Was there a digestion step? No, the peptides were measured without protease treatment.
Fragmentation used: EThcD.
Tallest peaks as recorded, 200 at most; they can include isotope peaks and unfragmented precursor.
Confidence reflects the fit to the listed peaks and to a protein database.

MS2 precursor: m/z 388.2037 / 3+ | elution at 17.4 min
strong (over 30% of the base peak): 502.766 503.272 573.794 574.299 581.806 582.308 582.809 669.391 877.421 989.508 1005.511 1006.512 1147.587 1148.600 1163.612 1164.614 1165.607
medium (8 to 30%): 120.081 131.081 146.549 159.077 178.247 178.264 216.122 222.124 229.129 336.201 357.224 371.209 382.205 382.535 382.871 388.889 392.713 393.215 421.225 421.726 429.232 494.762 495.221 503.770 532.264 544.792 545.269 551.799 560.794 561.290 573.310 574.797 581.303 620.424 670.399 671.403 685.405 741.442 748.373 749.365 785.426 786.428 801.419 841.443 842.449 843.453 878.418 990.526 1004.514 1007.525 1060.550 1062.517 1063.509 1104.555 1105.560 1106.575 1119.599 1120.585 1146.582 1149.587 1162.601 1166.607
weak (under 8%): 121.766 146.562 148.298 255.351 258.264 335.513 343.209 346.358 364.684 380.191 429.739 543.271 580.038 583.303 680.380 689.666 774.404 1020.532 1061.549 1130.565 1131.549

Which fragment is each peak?
685.405: y5
343.209: y5²⁺
429.232: y7²⁺ +GD
1004.514: y8 +F
502.766: y8²⁺
335.513: y8³⁺
669.391: z5
392.713: z6²⁺ +D
841.443: z7 +G
421.225: z7²⁺
494.762: z8²⁺ +F
159.077: b2 +SA
380.191: c4
495.221: c5 +D
748.373: c7 +RP
877.421: c8 +E
1005.511: c9 +K
670.399: z5+H
785.426: z6+H
842.449: z7+H
1060.550: z9+H
131.081: a2
382.205: precursor-H2O³⁺
382.535: precursor-NH3³⁺
1162.601: precursor
120.081: imm F
382.871: precursor-NH3³⁺ M+1
393.215: z6²⁺ M+1
421.726: z7²⁺ M+1
503.272: y8²⁺ M+1
503.770: y8²⁺ M+2
671.403: z5+H M+1
786.428: z6+H M+1
843.453: z7+H M+1
878.418: c8 M+1
1006.512: c9 M+1
1061.549: z9+H M+1

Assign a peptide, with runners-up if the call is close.
SAFGDRPEKR (almost certain)